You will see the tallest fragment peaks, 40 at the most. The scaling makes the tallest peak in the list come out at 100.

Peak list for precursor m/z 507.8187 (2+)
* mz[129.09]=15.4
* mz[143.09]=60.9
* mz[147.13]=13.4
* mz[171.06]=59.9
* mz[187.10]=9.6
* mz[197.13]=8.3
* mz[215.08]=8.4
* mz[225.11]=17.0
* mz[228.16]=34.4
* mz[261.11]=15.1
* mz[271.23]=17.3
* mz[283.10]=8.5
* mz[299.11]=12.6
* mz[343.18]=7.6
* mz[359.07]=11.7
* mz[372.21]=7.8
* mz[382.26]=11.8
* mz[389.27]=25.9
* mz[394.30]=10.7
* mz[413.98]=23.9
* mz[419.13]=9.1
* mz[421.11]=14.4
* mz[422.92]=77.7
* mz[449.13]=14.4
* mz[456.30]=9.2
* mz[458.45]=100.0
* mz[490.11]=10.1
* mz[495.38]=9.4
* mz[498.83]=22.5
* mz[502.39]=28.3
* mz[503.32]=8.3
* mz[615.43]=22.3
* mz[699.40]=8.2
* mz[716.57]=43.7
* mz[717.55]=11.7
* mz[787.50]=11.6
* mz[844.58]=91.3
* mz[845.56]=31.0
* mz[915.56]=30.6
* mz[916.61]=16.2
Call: VAGATIIKNK
Probability correct: 0.99
Other possibilities: nothing close
Mods: none; Theoretical neutral mass: 1013.6233 Da; Precursor error: -0.5 ppm; Source protein: L-lactate dehydrogenase (ldh, B8I4H1); Location: 214-223; Taxon: Ruminiclostridium cellulolyticum; Order taken from the database: none
Interpreted peaks:
147.13: y1
261.11: y2
389.27: y3
502.39: y4
615.43: y5
716.57: y6
787.50: y7
394.30: y7(2+)
844.58: y8
422.92: y8(2+)
915.56: y9
458.45: y9(2+)
171.06: b2
228.16: b3
299.11: b4
129.09: y1-H2O
699.40: y6-NH3
382.26: b5-H2O
495.38: b6-H2O
143.09: a2
271.23: a4
498.83: p-H2O(2+)
503.32: y4 iso1
717.55: y6 iso1
845.56: y8 iso1
916.61: y9 iso1

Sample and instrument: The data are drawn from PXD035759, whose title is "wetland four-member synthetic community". Cell pellets lysed in SDS/DTT buffer at 60 °C, TCA/acetone precipitation, filter-aided sample preparation with Trypsin/LysC digestion; 2D-LC-MS/MS, label-free, on an Orbitrap instrument. Recorded for this sample: organism: Ruminiclostridium cellulolyticum + Desulfovibrio vulgaris + Methanospirillum hungatei + Methanosaeta concilii; strain: H10 + Hildenborough + JF-1 + GP6; material: cells (quad-culture cell pellet); medium: modified VM medium with 10 g/L cellulose. Enzyme used for proteolysis: trypsin. Run on LTQ Orbitrap Elite, fragmented with HCD. Fragment tolerance: 0.5 m/z.